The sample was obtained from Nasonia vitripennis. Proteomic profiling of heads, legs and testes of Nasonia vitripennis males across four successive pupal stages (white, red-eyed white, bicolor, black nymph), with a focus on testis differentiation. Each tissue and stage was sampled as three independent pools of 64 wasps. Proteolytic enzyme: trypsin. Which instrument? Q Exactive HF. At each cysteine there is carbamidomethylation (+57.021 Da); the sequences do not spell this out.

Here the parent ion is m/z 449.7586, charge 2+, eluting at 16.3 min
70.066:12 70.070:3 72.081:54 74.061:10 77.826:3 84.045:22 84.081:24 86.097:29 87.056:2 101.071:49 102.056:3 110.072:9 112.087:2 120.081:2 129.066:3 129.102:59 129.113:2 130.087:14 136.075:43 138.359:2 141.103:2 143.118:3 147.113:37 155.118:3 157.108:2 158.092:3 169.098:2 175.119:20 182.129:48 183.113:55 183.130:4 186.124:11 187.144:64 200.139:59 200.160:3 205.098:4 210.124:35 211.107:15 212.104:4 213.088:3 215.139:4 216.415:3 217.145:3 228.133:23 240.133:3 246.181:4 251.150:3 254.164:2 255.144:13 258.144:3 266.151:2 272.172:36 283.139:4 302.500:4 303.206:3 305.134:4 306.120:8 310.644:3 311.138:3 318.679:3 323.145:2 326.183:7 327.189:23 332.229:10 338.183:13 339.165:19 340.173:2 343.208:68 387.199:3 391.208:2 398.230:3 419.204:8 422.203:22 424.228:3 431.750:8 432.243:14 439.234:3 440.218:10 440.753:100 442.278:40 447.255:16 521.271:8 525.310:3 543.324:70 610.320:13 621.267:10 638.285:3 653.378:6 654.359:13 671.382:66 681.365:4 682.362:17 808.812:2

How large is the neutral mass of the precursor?
Subtract 1.00728 from the m/z and multiply the result by 2: 897.503 Da.

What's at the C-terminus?
Arginine, R.

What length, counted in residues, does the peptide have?
8 residues in total.

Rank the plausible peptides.
- QVQTVAPR, 99%

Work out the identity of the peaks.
[(70.066, "imm P"), (72.081, "imm V"), (74.061, "imm T"), (84.045, "imm Q-NH3"), (101.071, "a1"), (112.087, "imm R-NH3"), (129.113, "imm R"), (141.103, "int(AP-CO)"), (157.108, "y1-H2O"), (158.092, "y1-NH3"), (169.098, "int(AP)"), (175.119, "y1"), (200.139, "a2"), (210.124, "b2-H2O"), (211.107, "b2-NH3"), (228.133, "b2"), (255.144, "y2-NH3"), (272.172, "y2"), (326.183, "y3-NH3"), (327.189, "y6-H2O++"), (338.183, "b3-H2O"), (339.165, "b3-NH3"), (343.208, "y3"), (439.234, "b4-H2O"), (440.218, "b4-NH3"), (440.753, "precursor-H2O++"), (442.278, "y4"), (525.310, "y5-H2O"), (543.324, "y5"), (610.320, "b6-NH3"), (653.378, "y6-H2O"), (654.359, "y6-NH3"), (671.382, "y6")]